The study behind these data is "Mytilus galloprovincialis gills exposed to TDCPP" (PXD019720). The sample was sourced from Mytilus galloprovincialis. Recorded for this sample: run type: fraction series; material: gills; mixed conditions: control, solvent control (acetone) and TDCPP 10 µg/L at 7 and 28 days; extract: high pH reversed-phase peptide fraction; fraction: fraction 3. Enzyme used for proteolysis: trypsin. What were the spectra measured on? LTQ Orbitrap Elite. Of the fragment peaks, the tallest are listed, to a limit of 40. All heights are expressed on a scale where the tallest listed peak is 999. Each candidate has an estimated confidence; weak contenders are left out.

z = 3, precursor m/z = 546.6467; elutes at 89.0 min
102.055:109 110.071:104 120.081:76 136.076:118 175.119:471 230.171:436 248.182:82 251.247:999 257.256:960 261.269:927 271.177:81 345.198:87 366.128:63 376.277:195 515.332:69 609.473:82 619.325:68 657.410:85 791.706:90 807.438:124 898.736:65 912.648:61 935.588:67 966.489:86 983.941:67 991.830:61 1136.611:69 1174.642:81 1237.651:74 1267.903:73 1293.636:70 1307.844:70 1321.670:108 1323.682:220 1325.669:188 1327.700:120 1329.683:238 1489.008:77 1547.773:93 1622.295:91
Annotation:
175.119: y1 +R
515.332: y4 +NII
807.438: y6 +YE
345.198: b1 +[TMT6plex]-D
1237.651: b6
619.325: b6++
271.177: y2-NH3
102.055: Imm-E
136.076: Imm-Y
230.171: tag ion
Proposed sequence: [TMT6plex]-DK[TMT6plex]EYENIIR (confidence 98%)
Modified residues: a TMT 6/10/11-plex tag on the N-terminus and a TMT 6/10/11-plex tag on K2
Elemental formula: C67[13C]8H122N16[15N]2O22
Calculated mass: 1636.9190 Da
Mass error: -0.5 ppm
Intensity explained: 23%
Bonds covered: 5 of 8
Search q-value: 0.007
Observed mass: 1636.918 Da
Residues whose order the peaks leave open: K2-E3, Y4-E5